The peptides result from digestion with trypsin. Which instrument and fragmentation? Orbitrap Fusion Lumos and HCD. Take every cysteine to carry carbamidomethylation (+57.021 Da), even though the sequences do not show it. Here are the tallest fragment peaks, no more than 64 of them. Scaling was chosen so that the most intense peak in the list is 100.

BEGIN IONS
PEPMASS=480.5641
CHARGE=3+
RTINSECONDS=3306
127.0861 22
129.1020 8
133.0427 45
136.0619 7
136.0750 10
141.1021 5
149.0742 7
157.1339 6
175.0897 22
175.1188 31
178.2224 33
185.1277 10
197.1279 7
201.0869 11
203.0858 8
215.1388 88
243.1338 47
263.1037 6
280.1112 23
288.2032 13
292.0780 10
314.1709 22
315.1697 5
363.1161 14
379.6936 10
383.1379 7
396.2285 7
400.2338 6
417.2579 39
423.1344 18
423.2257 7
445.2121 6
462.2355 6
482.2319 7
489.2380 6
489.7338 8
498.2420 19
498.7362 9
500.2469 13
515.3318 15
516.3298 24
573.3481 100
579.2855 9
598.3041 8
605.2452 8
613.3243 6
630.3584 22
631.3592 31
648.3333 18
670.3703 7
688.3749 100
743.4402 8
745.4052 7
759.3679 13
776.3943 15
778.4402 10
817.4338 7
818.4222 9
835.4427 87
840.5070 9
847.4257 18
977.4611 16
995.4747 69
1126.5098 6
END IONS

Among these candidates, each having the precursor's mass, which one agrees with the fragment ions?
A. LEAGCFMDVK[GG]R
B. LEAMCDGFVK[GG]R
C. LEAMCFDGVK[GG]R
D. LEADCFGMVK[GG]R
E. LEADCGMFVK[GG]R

Choice C, LEAMCFDGVK[GG]R. Count the b and y ions that match: 7 for A, 11 for B, 13 for C, 6 for D and 6 for E.

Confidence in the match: confident, 99%
Interpreted peaks: 133.04: imm(C(cam)), 175.09: int AM-CO, 175.12: y1, 201.09: int EA, 203.09: int AM, 215.14: a2, 243.13: b2, 263.10: int FD, 292.08: int MC, 314.17: b3, 363.12: int AMC, 400.23: y2-NH3, 417.26: y2, 423.13: int CFD, 445.21: b4, 489.24: y7-H2O++, 489.73: y7-NH3++, 498.24: y7++, 516.33: y3, 573.35: y4, 605.25: b5, 670.37: y5-H2O, 688.37: y5, 817.43: y6-H2O, 818.42: y6-NH3, 835.44: y6, 977.46: y7-H2O, 995.47: y7, 1126.51: y8